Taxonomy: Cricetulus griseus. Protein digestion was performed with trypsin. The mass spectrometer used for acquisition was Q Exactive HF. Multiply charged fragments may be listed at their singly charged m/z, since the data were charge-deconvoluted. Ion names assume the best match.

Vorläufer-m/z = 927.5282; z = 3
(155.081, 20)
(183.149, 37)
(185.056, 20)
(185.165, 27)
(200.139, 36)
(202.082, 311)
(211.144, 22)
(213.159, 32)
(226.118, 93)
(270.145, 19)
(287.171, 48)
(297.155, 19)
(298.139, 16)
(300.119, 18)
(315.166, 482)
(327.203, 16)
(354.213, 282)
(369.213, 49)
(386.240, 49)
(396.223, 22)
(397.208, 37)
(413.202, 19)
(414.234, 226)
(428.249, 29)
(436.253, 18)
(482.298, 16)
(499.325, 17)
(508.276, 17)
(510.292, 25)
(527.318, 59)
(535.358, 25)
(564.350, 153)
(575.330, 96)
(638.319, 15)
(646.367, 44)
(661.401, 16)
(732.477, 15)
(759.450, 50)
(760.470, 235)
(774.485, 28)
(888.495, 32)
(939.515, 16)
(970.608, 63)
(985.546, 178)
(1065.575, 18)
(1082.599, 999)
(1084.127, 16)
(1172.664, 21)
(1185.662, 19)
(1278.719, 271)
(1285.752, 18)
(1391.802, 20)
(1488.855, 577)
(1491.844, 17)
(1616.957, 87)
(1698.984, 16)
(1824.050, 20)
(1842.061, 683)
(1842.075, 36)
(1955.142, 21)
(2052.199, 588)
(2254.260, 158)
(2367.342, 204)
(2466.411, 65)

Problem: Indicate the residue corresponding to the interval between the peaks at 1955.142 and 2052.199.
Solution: The separation is 97.057, consistent with proline (P) at residue mass 97.053.

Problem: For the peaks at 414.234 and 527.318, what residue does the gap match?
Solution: That is a gap of 113.084, so it matches leucine or isoleucine (L/I) (residue mass 113.084).

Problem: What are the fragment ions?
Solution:
| m/z | ion |
|---|---|
| 155.081 | int PG |
| 183.149 | int PI-CO |
| 185.056 | b2-NH3 |
| 185.165 | int LV-CO |
| 200.139 | int AK |
| 202.082 | b2 |
| 211.144 | int PI |
| 213.159 | int LV |
| 226.118 | int PGA |
| 287.171 | a3 |
| 297.155 | b3-H2O |
| 298.139 | b3-NH3 |
| 300.119 | int SDP |
| 315.166 | b3 |
| 327.203 | int NLV |
| 354.213 | int PGAK |
| 386.240 | a4 |
| 396.223 | b4-H2O |
| 397.208 | b4-NH3 |
| 413.202 | int ISDP |
| 414.234 | b4 |
| 436.253 | int PIPGA |
| 499.325 | a5 |
| 508.276 | int PPELA |
| 510.292 | b5-NH3 |
| 527.318 | b5 |
| 564.350 | int PIPGAK |
| 575.330 | y5 |
| 646.367 | y6 |
| 759.450 | y7 |
| 888.495 | y8 |
| 939.515 | b9 |
| 985.546 | y9 |
| 1065.575 | y10-NH3 |
| 1082.599 | y10 |
| 1084.127 | y21++ |
| 1278.719 | y12 |
| 1391.802 | y13 |
| 1488.855 | y14 |
| 1616.957 | y15 |
| 1698.984 | b17 |
| 1824.050 | y18-H2O |
| 1842.061 | y18 |
| 1955.142 | y19 |
| 2052.199 | y20 |
| 2254.260 | y22 |
| 2367.342 | y23 |
| 2466.411 | y24 |

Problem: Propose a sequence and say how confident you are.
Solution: SNLVISDPIPGAKPLPVPPELAPFVGR (0.99)

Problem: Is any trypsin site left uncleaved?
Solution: No site was missed.

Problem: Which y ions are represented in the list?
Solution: y5, y6, y7, y8, y9, y10, y12, y13, y14, y15, y18, y19, y20, y21, y22, y23 and y24.

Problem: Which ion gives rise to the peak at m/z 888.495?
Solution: mz=888.495; ion=y8; description=the last 8 residues (ELAPFVGR), charge 1+

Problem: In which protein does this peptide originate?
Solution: BAR/IMD domain-containing adapter protein 2 (BAIAP2, Q60437), residues 264 to 290 (shared; other genes: 1).